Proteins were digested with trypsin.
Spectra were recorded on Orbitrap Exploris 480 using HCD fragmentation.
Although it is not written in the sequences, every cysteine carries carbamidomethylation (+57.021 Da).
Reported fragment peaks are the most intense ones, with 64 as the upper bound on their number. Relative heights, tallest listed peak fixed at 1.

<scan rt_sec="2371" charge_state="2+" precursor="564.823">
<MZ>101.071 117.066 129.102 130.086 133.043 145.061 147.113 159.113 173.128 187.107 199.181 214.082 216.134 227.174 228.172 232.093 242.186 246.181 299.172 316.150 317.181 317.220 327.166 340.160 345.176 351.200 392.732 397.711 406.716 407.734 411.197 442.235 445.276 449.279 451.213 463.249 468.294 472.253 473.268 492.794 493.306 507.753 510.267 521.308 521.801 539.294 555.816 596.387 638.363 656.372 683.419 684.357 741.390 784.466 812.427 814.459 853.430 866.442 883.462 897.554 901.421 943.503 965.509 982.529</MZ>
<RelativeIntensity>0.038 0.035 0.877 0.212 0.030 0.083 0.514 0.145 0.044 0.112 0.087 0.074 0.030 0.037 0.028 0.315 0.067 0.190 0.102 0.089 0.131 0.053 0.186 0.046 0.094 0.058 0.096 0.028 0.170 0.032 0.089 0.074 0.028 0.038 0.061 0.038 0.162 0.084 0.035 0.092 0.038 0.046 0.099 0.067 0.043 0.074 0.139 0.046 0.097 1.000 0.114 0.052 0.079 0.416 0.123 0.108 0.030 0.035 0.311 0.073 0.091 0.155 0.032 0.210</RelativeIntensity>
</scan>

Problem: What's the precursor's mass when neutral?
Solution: By the relation M = (m/z − 1.00728) × 2, M is 1127.631 Da.

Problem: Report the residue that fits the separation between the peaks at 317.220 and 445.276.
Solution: That is a gap of 128.056, so it matches glutamine (Q) (residue mass 128.059).

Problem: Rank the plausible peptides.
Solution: SGSIKPNQAVK - secure

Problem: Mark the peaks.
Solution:
147.113  y1
246.181  y2
317.220  y3
445.276  y4
656.372  y6
784.466  y7
392.732  y7^2+
897.554  y8
449.279  y8^2+
492.794  y9^2+
521.308  y10^2+
145.061  b2
232.093  b3
345.176  b4
473.268  b5
812.427  b8
406.716  b8^2+
883.462  b9
442.235  b9^2+
982.529  b10
129.102  y1-H2O
130.086  y1-NH3
228.172  y2-H2O
214.082  b3-H2O
327.166  b4-H2O
397.711  b8-H2O^2+
866.442  b9-NH3
965.509  b10-NH3
117.066  a2
317.181  a4
555.816  precursor-H2O^2+
242.186  int(IK)
299.172  int(QAV)
340.160  int(PNQ)
411.197  int(PNQA)
510.267  int(PNQAV)
101.071  imm(Q)

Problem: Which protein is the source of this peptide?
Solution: Large ribosomal subunit assembly factor BipA (typA, Q1MAP6, Rhizobium johnstonii), residues 226 to 236; the same sequence is also encoded elsewhere (other genes: 2).

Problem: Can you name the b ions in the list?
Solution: b2, b3, b4, b5, b8, b9 and b10.